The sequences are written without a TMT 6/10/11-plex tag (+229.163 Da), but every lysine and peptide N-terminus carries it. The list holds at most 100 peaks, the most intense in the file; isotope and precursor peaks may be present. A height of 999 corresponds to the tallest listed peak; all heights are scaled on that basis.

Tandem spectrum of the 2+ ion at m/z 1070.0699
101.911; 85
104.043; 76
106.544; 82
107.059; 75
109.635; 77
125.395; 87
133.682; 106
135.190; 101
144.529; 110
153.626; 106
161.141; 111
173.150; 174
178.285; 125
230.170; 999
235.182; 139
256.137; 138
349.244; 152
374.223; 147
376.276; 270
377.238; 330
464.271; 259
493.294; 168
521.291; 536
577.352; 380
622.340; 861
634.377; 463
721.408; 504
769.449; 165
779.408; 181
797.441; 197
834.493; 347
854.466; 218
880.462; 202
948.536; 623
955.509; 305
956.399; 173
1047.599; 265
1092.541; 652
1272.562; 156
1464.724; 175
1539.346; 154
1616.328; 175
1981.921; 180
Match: FSGTVLNVPDTSDNSK
Posterior probability: 99%
Mods: only the fixed ones
Molecular formula: C87[13C]8H153N21[15N]2O32
Calculated monoisotopic mass: 2138.1261 Da
Explained intensity: 62%
Organism: Canis lupus
Identified fragments:
376.28 y1
577.35 y3
779.41 y5
880.46 y6
1092.54 y8
377.24 b1
464.27 b2
521.29 b3
622.34 b4
721.41 b5
834.49 b6
948.54 b7
1047.60 b8
349.24 a1
493.29 a3
230.17 tag ion

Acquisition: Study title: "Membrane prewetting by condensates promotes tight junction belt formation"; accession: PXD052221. The sample analysed here came from Canis lupus familiaris. Sample details: strain: MDCK-II. Proteolytic enzyme: trypsin. What were the spectra measured on? Orbitrap Fusion Lumos.